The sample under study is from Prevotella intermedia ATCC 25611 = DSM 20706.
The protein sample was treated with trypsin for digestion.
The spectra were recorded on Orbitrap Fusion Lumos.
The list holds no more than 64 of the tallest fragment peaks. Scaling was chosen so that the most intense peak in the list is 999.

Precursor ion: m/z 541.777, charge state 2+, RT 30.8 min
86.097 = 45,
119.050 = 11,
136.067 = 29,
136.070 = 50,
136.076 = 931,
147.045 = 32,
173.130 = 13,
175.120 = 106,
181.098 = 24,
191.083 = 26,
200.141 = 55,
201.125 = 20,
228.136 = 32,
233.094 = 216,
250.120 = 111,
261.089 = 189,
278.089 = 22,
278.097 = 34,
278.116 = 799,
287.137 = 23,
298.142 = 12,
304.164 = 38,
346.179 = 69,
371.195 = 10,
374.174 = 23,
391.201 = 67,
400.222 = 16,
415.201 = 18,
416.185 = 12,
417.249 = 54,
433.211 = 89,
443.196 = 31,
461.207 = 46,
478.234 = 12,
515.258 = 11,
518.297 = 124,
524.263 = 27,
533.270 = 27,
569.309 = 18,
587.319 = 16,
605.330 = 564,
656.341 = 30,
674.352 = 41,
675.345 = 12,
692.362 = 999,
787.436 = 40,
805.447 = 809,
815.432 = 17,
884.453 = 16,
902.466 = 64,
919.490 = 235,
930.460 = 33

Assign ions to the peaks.
86.097: L/I immonium | 136.076: Y immonium | 173.130: internal-LS-CO | 175.120: y1 | 200.141: internal-NL-CO | 201.125: internal-LS | 228.136: internal-NL | 250.120: a2 | 261.089: b2-NH3 | 278.116: b2 | 287.137: y2-NH3 | 304.164: y2 | 374.174: b3-NH3 | 391.201: b3 | 400.222: y3-NH3 | 417.249: y3 | 461.207: b4-NH3 | 478.234: b4 | 518.297: y4 | 533.270: precursor-NH3++ | 587.319: y5-H2O | 605.330: y5 | 674.352: y6-H2O | 692.362: y6 | 787.436: y7-H2O | 805.447: y7 | 902.466: y8-NH3 | 919.490: y8

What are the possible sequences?
1. YNLSSTIER, very strong

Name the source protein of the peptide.
Alpha-2-macroglobulin (CLI71_08720, A0A2A6EEH8), residues 1425 to 1433 (not unique: other genes encoding it, 10).